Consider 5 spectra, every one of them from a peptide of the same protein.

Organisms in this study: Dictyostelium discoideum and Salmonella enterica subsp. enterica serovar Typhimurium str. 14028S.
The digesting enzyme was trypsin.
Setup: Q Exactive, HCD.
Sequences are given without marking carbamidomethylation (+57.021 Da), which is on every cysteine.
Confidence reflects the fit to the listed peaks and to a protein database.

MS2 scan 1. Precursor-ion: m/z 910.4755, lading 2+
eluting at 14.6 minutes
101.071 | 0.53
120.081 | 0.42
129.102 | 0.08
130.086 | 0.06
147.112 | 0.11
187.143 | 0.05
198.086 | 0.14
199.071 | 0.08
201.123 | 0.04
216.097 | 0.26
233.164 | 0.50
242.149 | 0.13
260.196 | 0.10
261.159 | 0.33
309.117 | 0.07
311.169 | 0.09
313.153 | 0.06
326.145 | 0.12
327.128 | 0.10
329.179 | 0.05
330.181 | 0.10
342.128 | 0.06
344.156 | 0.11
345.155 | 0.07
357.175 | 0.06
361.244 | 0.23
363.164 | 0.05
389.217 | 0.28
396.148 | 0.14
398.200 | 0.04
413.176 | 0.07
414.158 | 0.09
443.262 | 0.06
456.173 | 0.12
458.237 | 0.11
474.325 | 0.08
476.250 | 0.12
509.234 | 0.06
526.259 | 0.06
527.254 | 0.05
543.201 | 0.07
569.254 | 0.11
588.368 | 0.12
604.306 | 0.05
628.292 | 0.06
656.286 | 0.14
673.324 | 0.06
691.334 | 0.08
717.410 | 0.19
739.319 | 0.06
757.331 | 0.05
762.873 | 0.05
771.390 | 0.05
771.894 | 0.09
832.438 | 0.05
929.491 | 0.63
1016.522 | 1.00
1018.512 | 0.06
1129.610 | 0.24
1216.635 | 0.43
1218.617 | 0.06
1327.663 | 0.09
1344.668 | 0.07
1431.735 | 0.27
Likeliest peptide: FLQSQSISPDENITLK
Estimated probability: 99%
Peak assignments:
* 101.071 = Q immonium
* 120.081 = F immonium
* 129.102 = y1-H2O
* 130.086 = y1-NH3
* 147.112 = y1
* 198.086 = int. QS-H2O
* 201.123 = int. SI
* 216.097 = int. QS
* 233.164 = a2
* 242.149 = int. LQ
* 260.196 = y2
* 261.159 = b2
* 311.169 = int. LQS-H2O
* 326.145 = int. QSQ-H2O
* 329.179 = int. LQS
* 342.128 = int. PDE
* 344.156 = int. QSQ
* 357.175 = int. ENI
* 361.244 = y3
* 389.217 = b3
* 456.173 = int. PDEN
* 458.237 = b4-H2O
* 474.325 = y4
* 476.250 = b4
* 569.254 = int. PDENI
* 588.368 = y5
* 604.306 = b5
* 673.324 = b6-H2O
* 691.334 = b6
* 717.410 = y6
* 771.390 = y14-H2O 2+
* 771.894 = y14-H2O 2+ iso1
* 832.438 = y7
* 929.491 = y8
* 1016.522 = y9
* 1129.610 = y10
* 1216.635 = y11
* 1327.663 = y12-NH3
* 1431.735 = y13

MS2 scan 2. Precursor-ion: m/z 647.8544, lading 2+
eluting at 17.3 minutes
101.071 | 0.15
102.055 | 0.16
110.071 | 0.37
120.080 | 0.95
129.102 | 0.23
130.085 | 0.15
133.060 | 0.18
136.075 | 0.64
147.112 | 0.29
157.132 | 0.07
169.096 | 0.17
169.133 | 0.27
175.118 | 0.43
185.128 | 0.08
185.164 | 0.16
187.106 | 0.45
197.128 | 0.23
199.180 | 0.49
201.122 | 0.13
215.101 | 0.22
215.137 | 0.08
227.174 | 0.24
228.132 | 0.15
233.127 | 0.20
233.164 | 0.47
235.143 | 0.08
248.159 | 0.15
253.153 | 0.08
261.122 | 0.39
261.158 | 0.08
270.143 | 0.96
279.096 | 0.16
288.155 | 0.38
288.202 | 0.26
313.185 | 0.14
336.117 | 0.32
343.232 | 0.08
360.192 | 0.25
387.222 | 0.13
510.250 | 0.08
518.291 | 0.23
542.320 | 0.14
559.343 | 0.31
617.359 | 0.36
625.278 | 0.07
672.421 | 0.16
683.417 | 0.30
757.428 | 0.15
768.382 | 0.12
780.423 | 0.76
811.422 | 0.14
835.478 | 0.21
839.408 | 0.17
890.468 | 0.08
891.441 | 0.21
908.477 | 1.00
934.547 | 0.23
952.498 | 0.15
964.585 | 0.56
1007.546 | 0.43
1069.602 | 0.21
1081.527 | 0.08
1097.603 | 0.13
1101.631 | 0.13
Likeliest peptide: SSLVQYVTELR
Estimated probability: 99%
Peak assignments:
* 101.071 = Q immonium
* 102.055 = E immonium
* 136.075 = Y immonium
* 175.118 = y1
* 270.143 = b3-H2O
* 288.155 = b3
* 288.202 = y2
* 387.222 = b4
* 518.291 = y4
* 617.359 = y5
* 780.423 = y6
* 890.468 = y7-H2O
* 908.477 = y7
* 1007.546 = y8
Probable second peptide in the scan: DVQLTLDTFDK, charge 2, m/z 647.83; its peaks: y1 147.112, b2 215.101, y4 510.250, y5 625.278, y7 839.408, y8 952.498

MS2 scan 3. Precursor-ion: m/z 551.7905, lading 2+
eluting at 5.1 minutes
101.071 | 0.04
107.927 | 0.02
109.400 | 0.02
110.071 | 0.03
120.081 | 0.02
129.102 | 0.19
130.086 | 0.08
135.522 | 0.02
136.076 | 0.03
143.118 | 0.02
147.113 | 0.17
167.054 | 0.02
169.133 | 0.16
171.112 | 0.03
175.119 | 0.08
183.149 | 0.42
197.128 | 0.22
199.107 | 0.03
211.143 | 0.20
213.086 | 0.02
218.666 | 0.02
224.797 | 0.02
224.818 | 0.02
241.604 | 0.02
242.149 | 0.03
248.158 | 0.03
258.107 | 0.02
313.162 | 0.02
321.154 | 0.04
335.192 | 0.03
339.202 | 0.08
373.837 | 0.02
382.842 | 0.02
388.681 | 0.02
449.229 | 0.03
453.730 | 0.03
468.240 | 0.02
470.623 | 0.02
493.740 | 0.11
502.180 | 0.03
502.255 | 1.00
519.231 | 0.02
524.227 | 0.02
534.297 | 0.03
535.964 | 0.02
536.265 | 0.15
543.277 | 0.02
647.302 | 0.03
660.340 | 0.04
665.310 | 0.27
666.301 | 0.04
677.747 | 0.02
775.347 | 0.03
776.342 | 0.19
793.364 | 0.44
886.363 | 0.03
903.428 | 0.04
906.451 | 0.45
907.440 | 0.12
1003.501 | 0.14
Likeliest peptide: VPLQESNSTK
Estimated probability: 99%
Peak assignments:
* 101.071 = Q immonium
* 129.102 = y1-H2O
* 130.086 = y1-NH3
* 147.113 = y1
* 169.133 = a2
* 183.149 = int. PL-CO
* 197.128 = b2
* 211.143 = int. PL
* 242.149 = int. LQ
* 248.158 = y2
* 258.107 = int. QE
* 335.192 = y3
* 339.202 = int. PLQ
* 449.229 = y4
* 453.730 = y8 2+
* 493.740 = y9-NH3 2+
* 502.255 = y9 2+
* 536.265 = y5
* 543.277 = parent-NH3 2+
* 647.302 = y6-H2O
* 665.310 = y6
* 776.342 = y7-NH3
* 793.364 = y7
* 906.451 = y8
* 1003.501 = y9

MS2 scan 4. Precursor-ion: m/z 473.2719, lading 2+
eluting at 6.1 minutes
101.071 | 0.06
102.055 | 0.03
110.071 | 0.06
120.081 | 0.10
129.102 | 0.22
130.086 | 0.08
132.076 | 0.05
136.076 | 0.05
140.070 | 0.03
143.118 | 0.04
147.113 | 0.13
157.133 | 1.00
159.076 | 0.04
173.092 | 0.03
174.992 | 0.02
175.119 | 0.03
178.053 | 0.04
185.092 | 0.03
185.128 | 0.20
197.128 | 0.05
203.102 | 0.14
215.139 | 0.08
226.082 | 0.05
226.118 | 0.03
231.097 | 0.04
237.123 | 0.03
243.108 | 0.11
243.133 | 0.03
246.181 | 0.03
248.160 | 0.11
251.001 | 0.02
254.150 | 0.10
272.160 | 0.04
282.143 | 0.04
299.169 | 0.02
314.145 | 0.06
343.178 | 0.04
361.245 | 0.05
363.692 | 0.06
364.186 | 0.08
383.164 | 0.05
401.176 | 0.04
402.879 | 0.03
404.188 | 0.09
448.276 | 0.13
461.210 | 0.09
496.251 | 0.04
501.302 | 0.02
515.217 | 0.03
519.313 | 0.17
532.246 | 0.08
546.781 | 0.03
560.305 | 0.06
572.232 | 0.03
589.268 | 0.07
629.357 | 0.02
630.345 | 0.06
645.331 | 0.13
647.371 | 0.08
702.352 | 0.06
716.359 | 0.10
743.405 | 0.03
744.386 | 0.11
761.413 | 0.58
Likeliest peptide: AINQASLTK
Estimated probability: 99%
Peak assignments:
* 101.071 = Q immonium
* 129.102 = y1-H2O
* 130.086 = y1-NH3
* 147.113 = y1
* 157.133 = a2
* 159.076 = int. AS
* 185.128 = b2
* 197.128 = int. LT-H2O
* 215.139 = int. LT
* 243.108 = int. NQ
* 248.160 = y2
* 254.150 = int. ASL-H2O
* 272.160 = int. ASL
* 282.143 = b3-NH3
* 299.169 = b3
* 314.145 = int. NQA
* 361.245 = y3
* 401.176 = int. NQAS
* 448.276 = y4
* 501.302 = y5-H2O
* 519.313 = y5
* 629.357 = y6-H2O
* 630.345 = y6-NH3
* 647.371 = y6
* 743.405 = y7-H2O
* 744.386 = y7-NH3
* 761.413 = y7

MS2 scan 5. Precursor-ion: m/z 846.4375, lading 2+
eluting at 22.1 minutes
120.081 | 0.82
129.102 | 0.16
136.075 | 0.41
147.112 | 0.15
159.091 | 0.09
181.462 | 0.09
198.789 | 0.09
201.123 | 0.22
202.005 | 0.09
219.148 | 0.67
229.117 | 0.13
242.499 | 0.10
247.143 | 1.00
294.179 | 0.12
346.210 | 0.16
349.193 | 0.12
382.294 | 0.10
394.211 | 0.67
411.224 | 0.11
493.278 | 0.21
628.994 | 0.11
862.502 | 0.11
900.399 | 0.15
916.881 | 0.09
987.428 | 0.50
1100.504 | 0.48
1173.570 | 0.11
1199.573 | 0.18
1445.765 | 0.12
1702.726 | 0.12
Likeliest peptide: FVFVVLSENSEFFK
Estimated probability: 99%
Peak assignments:
* 120.081 = F immonium
* 129.102 = y1-H2O
* 147.112 = y1
* 201.123 = int. LS
* 219.148 = a2
* 247.143 = b2
* 294.179 = y2
* 346.210 = int. VFV
* 394.211 = b3
* 493.278 = b4
* 900.399 = y7
* 987.428 = y8
* 1100.504 = y9
* 1199.573 = y10

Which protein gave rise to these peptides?
DUF4460 domain-containing protein (DDB_G0277327, Q86K67, Dictyostelium discoideum).

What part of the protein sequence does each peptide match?
AINQASLTK (162-170), SSLVQYVTELR (237-247), VPLQESNSTK (557-566), FLQSQSISPDENITLK (968-983), FVFVVLSENSEFFK (1038-1051).

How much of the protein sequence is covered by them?
Of the 1117 residues in the protein, the peptides cover 60, or 5%.